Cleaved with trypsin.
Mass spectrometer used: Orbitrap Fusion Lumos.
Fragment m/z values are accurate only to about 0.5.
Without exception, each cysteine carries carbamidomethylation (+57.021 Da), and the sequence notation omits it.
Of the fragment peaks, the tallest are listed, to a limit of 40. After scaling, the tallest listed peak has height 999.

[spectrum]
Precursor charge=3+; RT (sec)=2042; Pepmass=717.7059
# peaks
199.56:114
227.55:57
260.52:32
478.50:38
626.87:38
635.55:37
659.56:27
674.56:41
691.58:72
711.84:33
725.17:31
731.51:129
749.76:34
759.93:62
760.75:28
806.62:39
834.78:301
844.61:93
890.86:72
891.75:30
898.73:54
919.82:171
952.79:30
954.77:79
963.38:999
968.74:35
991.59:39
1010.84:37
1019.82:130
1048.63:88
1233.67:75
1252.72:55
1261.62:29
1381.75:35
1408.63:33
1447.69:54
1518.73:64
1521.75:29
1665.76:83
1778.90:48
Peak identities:
963.38	y17^2+
834.78	y14^2+
919.82	y16^2+
1019.82	y18^2+
199.56	a2
227.55	b2
1252.72	y10
898.73	y7
478.50	y4
1010.84	y18-H2O^2+
260.52	y2
First choice: LLSGLGNDEPTRQYEAFLK [0.99]
Mods: none
Molecular formula: C96H151N25O31
Monoisotopic mass: 2150.1008 Da
Explained intensity: 57%
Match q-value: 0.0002
Precursor neutral mass: 2150.096 Da